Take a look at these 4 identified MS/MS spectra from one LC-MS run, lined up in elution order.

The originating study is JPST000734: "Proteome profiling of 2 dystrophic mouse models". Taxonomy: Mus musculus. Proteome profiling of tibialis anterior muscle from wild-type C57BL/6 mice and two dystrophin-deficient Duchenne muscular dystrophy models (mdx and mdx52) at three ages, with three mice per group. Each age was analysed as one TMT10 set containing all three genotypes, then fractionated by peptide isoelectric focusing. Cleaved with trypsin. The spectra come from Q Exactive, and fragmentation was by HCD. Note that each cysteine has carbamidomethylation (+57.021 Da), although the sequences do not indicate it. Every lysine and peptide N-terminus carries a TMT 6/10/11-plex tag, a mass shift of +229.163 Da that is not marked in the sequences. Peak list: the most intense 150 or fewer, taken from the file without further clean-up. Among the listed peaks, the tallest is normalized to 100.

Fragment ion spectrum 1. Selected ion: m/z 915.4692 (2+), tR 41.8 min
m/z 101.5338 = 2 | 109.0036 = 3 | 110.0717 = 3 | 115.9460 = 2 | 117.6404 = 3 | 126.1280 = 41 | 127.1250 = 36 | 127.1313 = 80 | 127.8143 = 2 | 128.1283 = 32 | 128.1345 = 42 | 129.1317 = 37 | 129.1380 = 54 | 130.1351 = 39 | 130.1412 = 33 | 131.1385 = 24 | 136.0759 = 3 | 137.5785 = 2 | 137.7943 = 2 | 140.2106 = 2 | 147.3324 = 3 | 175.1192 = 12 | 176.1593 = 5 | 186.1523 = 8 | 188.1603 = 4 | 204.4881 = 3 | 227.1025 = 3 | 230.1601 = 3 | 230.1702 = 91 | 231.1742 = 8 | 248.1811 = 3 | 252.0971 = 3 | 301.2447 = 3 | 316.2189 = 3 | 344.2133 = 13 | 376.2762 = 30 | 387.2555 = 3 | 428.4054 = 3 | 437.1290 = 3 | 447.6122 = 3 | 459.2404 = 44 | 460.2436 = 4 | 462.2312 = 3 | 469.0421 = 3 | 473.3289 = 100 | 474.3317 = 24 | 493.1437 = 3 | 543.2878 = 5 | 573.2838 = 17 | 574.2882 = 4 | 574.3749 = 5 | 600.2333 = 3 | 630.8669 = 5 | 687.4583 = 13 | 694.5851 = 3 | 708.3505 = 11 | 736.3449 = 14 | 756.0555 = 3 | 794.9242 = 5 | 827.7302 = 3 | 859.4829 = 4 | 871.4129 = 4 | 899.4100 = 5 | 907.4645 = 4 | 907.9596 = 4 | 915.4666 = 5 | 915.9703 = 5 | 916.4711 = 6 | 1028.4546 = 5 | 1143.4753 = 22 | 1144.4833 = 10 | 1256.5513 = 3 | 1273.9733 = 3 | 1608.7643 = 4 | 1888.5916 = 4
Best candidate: NDNYYEDLTPK, firm
Modifications: only the fixed ones
Elemental formula: C76[13C]8H126N16[15N]2O27
Explained intensity: 86%
Peak assignments: reporter = 126.1280; reporter = 127.1250; reporter = 127.1313; reporter = 128.1283; reporter = 128.1345; reporter = 129.1317; reporter = 129.1380; reporter = 130.1351; reporter = 130.1412; reporter = 131.1385; Imm-Y = 136.0759; cleaved tag = 230.1702; cleaved tag isotope = 231.1742; a1 = 316.2189; b1 = 344.2133; y1 = 376.2762; b2 = 459.2404; b2 isotope = 460.2436; y2 = 473.3289; y2 isotope = 474.3317; b3 = 573.2838; b3 isotope = 574.2882; y3 = 574.3749; y4 = 687.4583; a4 = 708.3505; b4 = 736.3449; a5 = 871.4129; b5 = 899.4100; parent++ = 915.4666; parent++ isotope = 915.9703; parent++ 2nd isotope = 916.4711; b6 = 1028.4546; b7 = 1143.4753; b7 isotope = 1144.4833

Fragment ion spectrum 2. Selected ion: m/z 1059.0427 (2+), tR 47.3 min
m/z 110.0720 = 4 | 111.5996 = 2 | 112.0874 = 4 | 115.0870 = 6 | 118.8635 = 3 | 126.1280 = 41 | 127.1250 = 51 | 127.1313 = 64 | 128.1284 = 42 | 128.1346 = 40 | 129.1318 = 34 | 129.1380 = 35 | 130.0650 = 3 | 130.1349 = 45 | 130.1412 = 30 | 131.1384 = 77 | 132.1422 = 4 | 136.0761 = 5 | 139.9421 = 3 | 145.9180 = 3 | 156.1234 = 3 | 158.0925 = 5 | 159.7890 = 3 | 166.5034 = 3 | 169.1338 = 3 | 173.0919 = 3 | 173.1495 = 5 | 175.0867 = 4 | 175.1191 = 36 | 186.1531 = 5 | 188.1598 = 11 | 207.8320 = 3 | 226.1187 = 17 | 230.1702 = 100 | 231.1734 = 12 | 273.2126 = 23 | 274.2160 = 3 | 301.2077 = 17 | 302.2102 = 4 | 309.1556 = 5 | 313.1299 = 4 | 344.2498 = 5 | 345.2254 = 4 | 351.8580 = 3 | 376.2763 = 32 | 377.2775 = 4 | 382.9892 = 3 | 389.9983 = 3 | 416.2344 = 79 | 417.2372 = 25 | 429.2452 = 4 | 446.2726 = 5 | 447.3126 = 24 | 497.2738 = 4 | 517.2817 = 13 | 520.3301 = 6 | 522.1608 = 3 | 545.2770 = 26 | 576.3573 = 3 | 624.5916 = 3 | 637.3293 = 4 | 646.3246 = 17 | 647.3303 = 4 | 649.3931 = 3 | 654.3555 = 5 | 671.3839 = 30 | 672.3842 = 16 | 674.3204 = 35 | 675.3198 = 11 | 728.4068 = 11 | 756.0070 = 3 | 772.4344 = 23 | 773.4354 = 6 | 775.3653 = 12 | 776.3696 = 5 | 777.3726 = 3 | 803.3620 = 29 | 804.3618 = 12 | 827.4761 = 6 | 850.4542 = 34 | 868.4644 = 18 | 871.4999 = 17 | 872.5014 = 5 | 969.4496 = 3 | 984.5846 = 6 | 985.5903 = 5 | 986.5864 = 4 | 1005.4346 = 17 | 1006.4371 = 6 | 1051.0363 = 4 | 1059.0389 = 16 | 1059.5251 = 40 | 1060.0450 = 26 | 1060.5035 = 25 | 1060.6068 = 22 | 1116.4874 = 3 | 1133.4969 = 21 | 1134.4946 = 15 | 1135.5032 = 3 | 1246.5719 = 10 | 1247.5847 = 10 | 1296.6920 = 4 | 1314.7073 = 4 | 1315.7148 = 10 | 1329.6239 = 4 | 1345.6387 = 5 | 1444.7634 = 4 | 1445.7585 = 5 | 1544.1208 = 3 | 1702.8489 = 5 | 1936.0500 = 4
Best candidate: ADEEEW(ox)QIVTPQTGLR, good
Modifications: oxidation on W6
Elemental formula: C89[13C]4H146N23[15N]O32
Explained intensity: 74%
Peak assignments: Imm-R-NH3 = 112.0874; reporter = 126.1280; reporter = 127.1250; reporter = 127.1313; reporter = 128.1284; reporter = 128.1346; reporter = 129.1318; reporter = 129.1380; reporter = 130.1349; reporter = 130.1412; reporter = 131.1384; reporter isotope = 132.1422; y1-NH3 = 158.0925; y1 = 175.1191; int. PQ = 226.1187; cleaved tag = 230.1702; cleaved tag isotope = 231.1734; a1 = 273.2126; a1 isotope = 274.2160; b1 = 301.2077; b1 isotope = 302.2102; y3 = 345.2254; b2 = 416.2344; b2 isotope = 417.2372; y4-NH3 = 429.2452; y4 = 446.2726; int. PQTGL = 497.2738; a3 = 517.2817; b3 = 545.2770; a4 = 646.3246; a4 isotope = 647.3303; y6-NH3 = 654.3555; y6 = 671.3839; y6 isotope = 672.3842; b4 = 674.3204; b4 isotope = 675.3198; y7 = 772.4344; y7 isotope = 773.4354; a5 = 775.3653; a5 isotope = 776.3696; a5 2nd isotope = 777.3726; b5 = 803.3620; b5 isotope = 804.3618; y8 = 871.4999; y8 isotope = 872.5014; y9 = 984.5846; y9 isotope = 985.5903; y9 2nd isotope = 986.5864; b6 = 1005.4346; b6 isotope = 1006.4371; parent++ = 1059.0389; b7 = 1133.4969; b7 isotope = 1134.4946; b7 2nd isotope = 1135.5032; b8 = 1246.5719; b8 isotope = 1247.5847; y11 = 1314.7073; b9 = 1345.6387

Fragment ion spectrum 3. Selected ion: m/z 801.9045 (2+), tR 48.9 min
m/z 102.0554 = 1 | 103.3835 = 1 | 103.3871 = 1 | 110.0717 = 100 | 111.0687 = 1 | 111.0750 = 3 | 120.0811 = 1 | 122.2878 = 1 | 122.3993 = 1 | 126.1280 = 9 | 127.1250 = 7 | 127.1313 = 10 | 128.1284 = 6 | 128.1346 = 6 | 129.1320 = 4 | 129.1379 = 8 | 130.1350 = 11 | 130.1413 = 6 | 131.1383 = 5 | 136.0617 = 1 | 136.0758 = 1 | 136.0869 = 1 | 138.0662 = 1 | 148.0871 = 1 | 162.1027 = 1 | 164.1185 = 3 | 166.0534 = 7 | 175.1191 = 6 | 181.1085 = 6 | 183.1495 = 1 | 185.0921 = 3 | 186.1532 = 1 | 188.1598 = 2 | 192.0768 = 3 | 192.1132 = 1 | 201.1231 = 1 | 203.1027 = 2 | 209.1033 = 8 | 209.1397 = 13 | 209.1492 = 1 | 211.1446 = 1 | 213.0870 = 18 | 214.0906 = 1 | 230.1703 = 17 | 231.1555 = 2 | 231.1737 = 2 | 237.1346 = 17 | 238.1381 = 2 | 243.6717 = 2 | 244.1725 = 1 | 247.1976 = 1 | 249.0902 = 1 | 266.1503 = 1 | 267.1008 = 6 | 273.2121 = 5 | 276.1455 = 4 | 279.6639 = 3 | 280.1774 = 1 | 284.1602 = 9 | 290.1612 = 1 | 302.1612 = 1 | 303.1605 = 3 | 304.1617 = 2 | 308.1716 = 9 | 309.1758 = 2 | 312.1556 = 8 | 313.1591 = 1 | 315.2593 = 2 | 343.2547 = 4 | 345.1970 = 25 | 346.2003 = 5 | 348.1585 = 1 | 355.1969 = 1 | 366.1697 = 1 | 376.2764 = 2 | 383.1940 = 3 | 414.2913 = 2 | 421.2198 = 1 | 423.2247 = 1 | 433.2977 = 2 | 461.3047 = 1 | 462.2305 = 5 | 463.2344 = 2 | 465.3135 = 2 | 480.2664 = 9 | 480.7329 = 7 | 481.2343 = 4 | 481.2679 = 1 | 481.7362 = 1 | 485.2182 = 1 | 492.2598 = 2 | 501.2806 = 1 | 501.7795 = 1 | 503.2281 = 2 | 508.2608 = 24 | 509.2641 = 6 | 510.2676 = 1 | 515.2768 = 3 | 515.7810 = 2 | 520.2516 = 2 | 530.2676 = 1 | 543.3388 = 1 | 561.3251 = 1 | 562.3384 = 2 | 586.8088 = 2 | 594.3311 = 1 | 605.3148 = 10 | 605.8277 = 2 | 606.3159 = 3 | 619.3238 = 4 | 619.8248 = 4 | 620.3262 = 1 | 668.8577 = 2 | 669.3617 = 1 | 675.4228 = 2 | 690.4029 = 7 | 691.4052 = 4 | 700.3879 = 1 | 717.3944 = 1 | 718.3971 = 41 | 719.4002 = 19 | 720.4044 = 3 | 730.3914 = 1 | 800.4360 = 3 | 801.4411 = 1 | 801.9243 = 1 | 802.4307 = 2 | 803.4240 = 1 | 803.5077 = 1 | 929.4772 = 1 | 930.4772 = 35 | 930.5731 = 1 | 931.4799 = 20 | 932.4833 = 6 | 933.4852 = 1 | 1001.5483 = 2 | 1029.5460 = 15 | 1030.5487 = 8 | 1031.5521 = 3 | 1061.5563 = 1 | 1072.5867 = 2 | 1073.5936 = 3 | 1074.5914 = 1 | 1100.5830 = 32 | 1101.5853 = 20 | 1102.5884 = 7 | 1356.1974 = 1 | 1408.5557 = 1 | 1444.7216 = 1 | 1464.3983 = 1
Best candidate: DYPLPDVAHVTM(ox), firm
Modifications: oxidation on M12
Elemental formula: C69[13C]4H112N15[15N]O22S
Explained intensity: 83%
Peak assignments: y1-CH4SO = 102.0554; Imm-H = 110.0717; Imm-H isotope = 111.0750; reporter = 126.1280; reporter = 127.1250; reporter = 127.1313; reporter = 128.1284; reporter = 128.1346; reporter = 129.1320; reporter = 129.1379; reporter = 130.1350; reporter = 130.1413; reporter = 131.1383; Imm-Y = 136.0758; y1 = 166.0534; int. AH-CO = 181.1085; int. PL-CO = 183.1495; int. PD-CO = 185.0921; int. VT = 201.1231; y2-CH4SO = 203.1027; int. AH = 209.1033; int. HV-CO = 209.1397; int. PL = 211.1446; int. PD = 213.0870; int. PD isotope = 214.0906; cleaved tag = 230.1703; cleaved tag isotope = 231.1737; int. HV = 237.1346; int. HV isotope = 238.1381; y2-H2O = 249.0902; y2 = 267.1008; int. VAH = 308.1716; int. VAH isotope = 309.1758; int. PDV = 312.1556; int. PDV isotope = 313.1591; b1 = 345.1970; b1 isotope = 346.2003; y3-H2O = 348.1585; y3 = 366.1697; int. PDVA = 383.1940; int. PLPD = 423.2247; a2 = 480.2664; a2 isotope = 481.2679; y4-H2O = 485.2182; y4 = 503.2281; b2 = 508.2608; b2 isotope = 509.2641; y5-CH4SO = 510.2676; int. PDVAH = 520.2516; b3 = 605.3148; b3 isotope = 606.3159; b9++ = 619.3238; b9++ isotope = 619.8248; b9++ 2nd isotope = 620.3262; b10++ = 668.8577; b10++ isotope = 669.3617; a4 = 690.4029; a4 isotope = 691.4052; b4-H2O = 700.3879; b4 = 718.3971; b4 isotope = 719.4002; b4 2nd isotope = 720.4044; b6 = 930.4772; b6 isotope = 931.4799; b6 2nd isotope = 932.4833; b6 3rd isotope = 933.4852; a7 = 1001.5483; b7 = 1029.5460; b7 isotope = 1030.5487; y10-CH4SO = 1031.5521; a8 = 1072.5867; b8 = 1100.5830; b8 isotope = 1101.5853; b8 2nd isotope = 1102.5884

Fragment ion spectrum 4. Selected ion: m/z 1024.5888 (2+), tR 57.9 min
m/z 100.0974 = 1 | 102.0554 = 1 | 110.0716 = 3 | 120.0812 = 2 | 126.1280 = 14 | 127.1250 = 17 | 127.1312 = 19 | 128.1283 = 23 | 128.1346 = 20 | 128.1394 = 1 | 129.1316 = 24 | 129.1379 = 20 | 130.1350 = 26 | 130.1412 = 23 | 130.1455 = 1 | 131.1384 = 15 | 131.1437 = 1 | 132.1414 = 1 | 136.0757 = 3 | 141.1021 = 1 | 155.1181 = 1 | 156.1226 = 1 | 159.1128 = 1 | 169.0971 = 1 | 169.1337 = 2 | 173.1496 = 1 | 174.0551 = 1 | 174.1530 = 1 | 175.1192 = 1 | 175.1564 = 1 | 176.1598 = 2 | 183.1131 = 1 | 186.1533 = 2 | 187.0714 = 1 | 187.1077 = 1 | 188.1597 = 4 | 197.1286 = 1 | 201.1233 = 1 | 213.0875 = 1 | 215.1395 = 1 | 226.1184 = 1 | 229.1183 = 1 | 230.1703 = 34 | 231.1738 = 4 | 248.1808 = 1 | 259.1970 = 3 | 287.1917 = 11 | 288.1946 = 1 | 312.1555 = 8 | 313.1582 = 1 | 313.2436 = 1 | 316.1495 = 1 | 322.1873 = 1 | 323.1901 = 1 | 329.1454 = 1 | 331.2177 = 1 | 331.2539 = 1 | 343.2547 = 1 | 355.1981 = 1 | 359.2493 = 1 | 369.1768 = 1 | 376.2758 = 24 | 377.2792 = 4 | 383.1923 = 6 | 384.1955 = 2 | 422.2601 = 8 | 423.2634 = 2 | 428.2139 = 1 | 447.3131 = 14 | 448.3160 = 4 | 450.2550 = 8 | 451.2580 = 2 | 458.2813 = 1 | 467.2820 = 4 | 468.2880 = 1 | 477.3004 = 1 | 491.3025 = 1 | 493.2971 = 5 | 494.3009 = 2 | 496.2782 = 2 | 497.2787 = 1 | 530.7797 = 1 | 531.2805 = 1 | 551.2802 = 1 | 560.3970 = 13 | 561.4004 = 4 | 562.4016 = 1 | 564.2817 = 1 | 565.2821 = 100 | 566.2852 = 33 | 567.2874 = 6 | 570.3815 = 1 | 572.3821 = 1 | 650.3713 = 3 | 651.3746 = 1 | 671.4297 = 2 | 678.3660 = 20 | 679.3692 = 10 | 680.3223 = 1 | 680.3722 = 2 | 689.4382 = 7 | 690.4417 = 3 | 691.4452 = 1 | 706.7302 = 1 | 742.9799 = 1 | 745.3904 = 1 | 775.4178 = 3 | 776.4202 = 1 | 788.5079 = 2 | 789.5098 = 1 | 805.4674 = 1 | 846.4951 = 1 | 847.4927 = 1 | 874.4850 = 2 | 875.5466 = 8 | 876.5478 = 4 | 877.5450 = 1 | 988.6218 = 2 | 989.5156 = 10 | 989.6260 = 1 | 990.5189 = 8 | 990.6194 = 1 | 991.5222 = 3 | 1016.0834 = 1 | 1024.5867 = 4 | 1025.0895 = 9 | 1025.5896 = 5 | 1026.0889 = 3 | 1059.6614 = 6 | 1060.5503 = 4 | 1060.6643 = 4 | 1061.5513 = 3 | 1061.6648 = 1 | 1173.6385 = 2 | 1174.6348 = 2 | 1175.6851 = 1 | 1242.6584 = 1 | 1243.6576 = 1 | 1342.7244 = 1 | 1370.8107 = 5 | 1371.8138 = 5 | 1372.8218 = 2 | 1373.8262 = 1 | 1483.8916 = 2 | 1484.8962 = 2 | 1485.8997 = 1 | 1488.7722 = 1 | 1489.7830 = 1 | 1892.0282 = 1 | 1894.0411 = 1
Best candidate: GYDLPVDAISVQ(deam)LAK, firm
Modifications: deamidation on Q12
Elemental formula: C88[13C]8H156N18[15N]2O28
Explained intensity: 91%
Peak assignments: reporter = 126.1280; reporter = 127.1250; reporter = 127.1312; reporter = 128.1283; reporter = 128.1346; reporter = 128.1394; reporter = 129.1316; reporter = 129.1379; reporter = 130.1350; reporter = 130.1412; reporter = 130.1455; reporter = 131.1384; reporter = 131.1437; reporter isotope = 132.1414; Imm-Y = 136.0757; int. SV-CO = 159.1128; int. SV-H2O = 169.0971; int. PV-CO = 169.1337; int. IS-H2O = 183.1131; int. DA = 187.0714; int. SV = 187.1077; int. PV = 197.1286; int. IS = 201.1233; int. DL = 229.1183; cleaved tag = 230.1703; cleaved tag isotope = 231.1738; a1 = 259.1970; b1 = 287.1917; b1 isotope = 288.1946; int. PVD = 312.1555; int. PVD isotope = 313.1582; int. SVQ(deam) = 316.1495; y1-NH3 = 359.2493; y1 = 376.2758; y1 isotope = 377.2792; int. PVDA = 383.1923; int. PVDA isotope = 384.1955; a2 = 422.2601; a2 isotope = 423.2634; y2 = 447.3131; y2 isotope = 448.3160; b2 = 450.2550; b2 isotope = 451.2580; int. PVDAI = 496.2782; int. PVDAI isotope = 497.2787; y3 = 560.3970; y3 isotope = 561.4004; y3 2nd isotope = 562.4016; b3 = 565.2821; b3 isotope = 566.2852; b3 2nd isotope = 567.2874; a4 = 650.3713; a4 isotope = 651.3746; y4-H2O = 671.4297; b4 = 678.3660; b4 isotope = 679.3692; b4 2nd isotope = 680.3722; y4 = 689.4382; y4 isotope = 690.4417; y4 2nd isotope = 691.4452; b5 = 775.4178; b5 isotope = 776.4202; y5 = 788.5079; y5 isotope = 789.5098; a6 = 846.4951; a6 isotope = 847.4927; b6 = 874.4850; y6 = 875.5466; y6 isotope = 876.5478; y6 2nd isotope = 877.5450; y7 = 988.6218; b7 = 989.5156; y7 isotope = 989.6260; b7 isotope = 990.5189; b7 2nd isotope = 991.5222; parent-NH3++ = 1016.0834; parent++ = 1024.5867; parent++ isotope = 1025.0895; parent++ 2nd isotope = 1025.5896; parent++ 3rd isotope = 1026.0889; y8 = 1059.6614; b8 = 1060.5503; y8 isotope = 1060.6643; b8 isotope = 1061.5513; y8 2nd isotope = 1061.6648; b9 = 1173.6385; b9 isotope = 1174.6348; b10-H2O = 1242.6584; y11 = 1370.8107; y11 isotope = 1371.8138; y11 2nd isotope = 1372.8218; y11 3rd isotope = 1373.8262; y12 = 1483.8916; y12 isotope = 1484.8962; y12 2nd isotope = 1485.8997; b12 = 1488.7722